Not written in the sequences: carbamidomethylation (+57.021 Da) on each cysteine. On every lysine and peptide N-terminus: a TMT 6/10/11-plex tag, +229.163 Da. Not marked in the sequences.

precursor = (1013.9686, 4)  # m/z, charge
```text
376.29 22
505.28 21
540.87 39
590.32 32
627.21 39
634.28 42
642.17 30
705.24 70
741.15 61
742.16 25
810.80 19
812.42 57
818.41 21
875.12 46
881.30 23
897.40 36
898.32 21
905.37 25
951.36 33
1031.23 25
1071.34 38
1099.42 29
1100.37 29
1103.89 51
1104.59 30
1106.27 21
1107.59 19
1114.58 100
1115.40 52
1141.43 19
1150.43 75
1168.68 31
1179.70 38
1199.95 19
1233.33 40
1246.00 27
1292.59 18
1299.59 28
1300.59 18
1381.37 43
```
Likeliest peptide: GPENPQVEVLS[Phospho]EEEGEEEEEEEDILSLAEEK, probability 65%; GPENPQVEVLSEEEGEEEEEEEDILS[Phospho]LAEEK, probability 20%
Measured neutral mass: 4051.845 Da
Peak labels (top candidate): y1+ 376.29; y2+ 505.28; b4+ 627.21; y3+ 634.28; y4+ 705.24; y5+ 818.41; y6+ 905.37; b7+ 951.36; y17++ 1103.89; y8-NH3+ 1114.58; y8-NH3+ M+1 1115.40; y18++ 1168.68; y19++ 1233.33; b10+ 1292.59; y21++ 1381.37

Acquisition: The specimen is from Homo sapiens. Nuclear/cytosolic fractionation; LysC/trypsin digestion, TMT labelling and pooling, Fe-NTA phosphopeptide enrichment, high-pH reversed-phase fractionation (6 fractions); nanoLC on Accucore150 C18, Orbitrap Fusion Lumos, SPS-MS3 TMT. Recorded for this sample: strain: HEK293T; material: cells; extract: phosphopeptide enrichment (Fe-NTA); fraction: 3. Protease: trypsin. Mass spectrometer Orbitrap Fusion Lumos, fragmentation CID. Fragment m/z values are accurate only to about 0.5.